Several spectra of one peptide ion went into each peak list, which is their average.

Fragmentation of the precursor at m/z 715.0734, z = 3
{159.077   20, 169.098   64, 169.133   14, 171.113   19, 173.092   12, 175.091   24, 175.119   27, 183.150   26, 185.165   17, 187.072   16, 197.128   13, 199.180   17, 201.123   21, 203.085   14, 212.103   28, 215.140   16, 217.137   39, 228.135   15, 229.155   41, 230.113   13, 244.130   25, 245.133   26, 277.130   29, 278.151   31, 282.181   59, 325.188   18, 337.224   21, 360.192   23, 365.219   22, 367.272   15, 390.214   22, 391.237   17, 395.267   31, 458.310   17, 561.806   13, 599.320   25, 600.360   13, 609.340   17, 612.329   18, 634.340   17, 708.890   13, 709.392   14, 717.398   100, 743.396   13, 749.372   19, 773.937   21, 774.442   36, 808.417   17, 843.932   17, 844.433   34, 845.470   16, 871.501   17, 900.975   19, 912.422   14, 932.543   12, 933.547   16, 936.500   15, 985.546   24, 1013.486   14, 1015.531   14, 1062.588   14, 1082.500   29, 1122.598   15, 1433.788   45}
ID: AMPALIIPLTHNALNDLAVR - fairly confident
Modified residues: none | Molecular formula: C96H163N27O26S | Calculated monoisotopic mass: 2142.1983 Da | Explained intensity: 34% | Backbone bonds with an ion: 9 of 19
What each peak is:
m/z 717.398: y13++
m/z 282.181: PAL internal
m/z 1433.788: y13
m/z 774.442: y14++ iso1
m/z 395.267: PALI internal
m/z 175.119: y1
m/z 985.546: y9
m/z 175.091: a2
m/z 773.937: y14++
m/z 612.329: y11++
m/z 871.501: y8
m/z 458.310: y4
m/z 634.340: PLTHNA internal
m/z 1122.598: y10
m/z 203.085: b2
m/z 709.392: p-NH3+++
m/z 708.890: y13-NH3++
m/z 561.806: y10++

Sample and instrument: Species of origin: Escherichia coli. For these spectra the fragmentation method was HCD.